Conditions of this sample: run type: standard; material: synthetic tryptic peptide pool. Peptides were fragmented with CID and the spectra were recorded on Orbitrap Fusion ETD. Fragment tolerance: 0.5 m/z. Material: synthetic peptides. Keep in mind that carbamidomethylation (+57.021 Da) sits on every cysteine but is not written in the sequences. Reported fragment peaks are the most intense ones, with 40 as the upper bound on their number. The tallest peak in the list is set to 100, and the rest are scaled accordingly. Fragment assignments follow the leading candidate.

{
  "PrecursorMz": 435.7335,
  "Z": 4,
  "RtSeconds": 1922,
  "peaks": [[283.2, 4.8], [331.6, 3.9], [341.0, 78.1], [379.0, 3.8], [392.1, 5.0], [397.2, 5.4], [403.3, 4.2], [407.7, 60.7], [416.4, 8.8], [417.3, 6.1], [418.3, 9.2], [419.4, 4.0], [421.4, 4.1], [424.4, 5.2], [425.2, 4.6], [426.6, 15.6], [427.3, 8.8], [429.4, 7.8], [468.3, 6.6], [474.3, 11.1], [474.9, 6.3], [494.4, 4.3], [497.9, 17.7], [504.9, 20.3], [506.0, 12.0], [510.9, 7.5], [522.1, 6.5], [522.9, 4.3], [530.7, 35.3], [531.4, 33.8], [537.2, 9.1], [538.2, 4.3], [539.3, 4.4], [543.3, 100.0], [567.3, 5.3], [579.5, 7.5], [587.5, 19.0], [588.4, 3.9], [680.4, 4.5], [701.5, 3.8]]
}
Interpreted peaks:
ion	m/z
y3	397.2
y5	680.4
y5 2+	341.0
y9 2+	587.5
y11 2+	701.5
y13 3+	543.3
b4	468.3
b5	567.3
b9 2+	530.7
Peptide candidates:
* LPQEVYSKDPWHIK (confidence 99%)
Chemical formula: C82H122N20O22
Monoisotopic mass: 1738.9043 Da
Mass error: +0.4 ppm
Intensity explained: 45%
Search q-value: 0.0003
Observed mass: 1738.905 Da